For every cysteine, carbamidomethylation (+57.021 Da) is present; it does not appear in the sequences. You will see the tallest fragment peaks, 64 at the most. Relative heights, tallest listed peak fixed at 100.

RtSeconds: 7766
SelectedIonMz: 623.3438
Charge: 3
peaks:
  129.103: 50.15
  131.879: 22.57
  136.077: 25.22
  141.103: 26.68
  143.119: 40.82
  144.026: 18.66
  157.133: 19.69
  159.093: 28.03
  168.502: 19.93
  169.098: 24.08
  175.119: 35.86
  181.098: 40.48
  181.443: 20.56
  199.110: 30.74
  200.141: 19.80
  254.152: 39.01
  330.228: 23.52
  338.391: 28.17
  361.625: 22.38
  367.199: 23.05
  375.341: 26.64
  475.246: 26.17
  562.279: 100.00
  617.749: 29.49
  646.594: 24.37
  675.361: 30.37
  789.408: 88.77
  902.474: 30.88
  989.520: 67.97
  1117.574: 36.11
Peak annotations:
141.10  int(PA-CO)
159.09  imm. W
169.10  int(PA)
175.12  y1+
181.10  int(PT-H2O)
199.11  int(PT)
254.15  b3-H2O+
367.20  int(PAPT)
475.25  y3+
562.28  y4+
675.36  y5+
789.41  y6+
902.47  y7+
989.52  y8+
1117.57  y9+
Best match: ASLPAPTIQSLNLSWNR (0.99)
Molecular formula: C83H134N24O25
Calculated monoisotopic mass: 1866.9952 Da
Precursor error: +7.7 ppm
Explained intensity: 62%
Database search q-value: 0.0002
From protein: Tsukushi (Tsku, Q8CBR6)
Location: 180-196
Precursor neutral mass: 1867.010 Da
Order not fixed by the main ion series: A1-I8, W15-N16

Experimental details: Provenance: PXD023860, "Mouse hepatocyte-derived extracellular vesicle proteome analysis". The biological material was derived from Mus musculus. Study of the proteome of extracellular vesicles released by wild-type mouse AML12 hepatocytes, examining fibronectin (FN1) as an EV constituent. EVs were purified from serum-free conditioned medium by differential ultracentrifugation and analysed by shotgun proteomics; no comparison groups are present in the deposited runs. Cleaved with trypsin. Instrument | Q Exactive.